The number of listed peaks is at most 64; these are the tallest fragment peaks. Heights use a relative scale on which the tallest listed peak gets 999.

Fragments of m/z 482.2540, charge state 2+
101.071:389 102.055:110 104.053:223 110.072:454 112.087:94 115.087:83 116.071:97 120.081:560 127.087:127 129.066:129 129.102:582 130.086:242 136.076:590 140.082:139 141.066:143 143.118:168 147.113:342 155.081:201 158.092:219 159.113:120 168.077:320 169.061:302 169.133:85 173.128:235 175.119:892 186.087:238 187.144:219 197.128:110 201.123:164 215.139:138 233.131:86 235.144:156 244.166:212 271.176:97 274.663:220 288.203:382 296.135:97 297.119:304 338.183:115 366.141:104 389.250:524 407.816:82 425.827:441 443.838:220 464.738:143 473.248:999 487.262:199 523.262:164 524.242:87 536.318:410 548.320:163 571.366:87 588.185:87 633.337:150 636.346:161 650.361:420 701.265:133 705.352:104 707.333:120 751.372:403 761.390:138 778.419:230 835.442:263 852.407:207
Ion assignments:
  101.071 a1
  112.087 imm. R-NH3
  120.081 imm. F
  158.092 a2
  168.077 b2-H2O
  169.061 b2-NH3
  175.119 y1
  186.087 b2
  187.144 internal TL-CO
  197.128 internal TL-H2O
  215.139 internal TL
  271.176 y2-NH3
  288.203 y2
  296.135 b3-H2O
  297.119 b3-NH3
  389.250 y3
  473.248 precursor-H2O++
  536.318 y4
  633.337 y5-NH3
  650.361 y5
  761.390 y6-NH3
  778.419 y6
  835.442 y7
Best hit: QGQNFTLR
Estimated probability: 99%
Alternatives: none
Theoretical neutral mass: 962.4934 Da
Precursor mass error: +0.1 ppm
Bond coverage: 7 of 7
Protein: Teneurin-3 (TENM3, Q9P273)
Residues: 77-84
Organism: Homo sapiens
Measured neutral mass: 962.493 Da
Order not fixed by the main ion series: none

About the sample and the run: Species of origin: Homo sapiens. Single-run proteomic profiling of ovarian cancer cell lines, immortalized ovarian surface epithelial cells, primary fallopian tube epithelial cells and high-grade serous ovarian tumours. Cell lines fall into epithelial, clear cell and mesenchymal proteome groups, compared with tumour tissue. Recorded for this sample: material: cell line; strain: DOV13. Proteolytic enzyme: trypsin. Method used for fragmentation: HCD.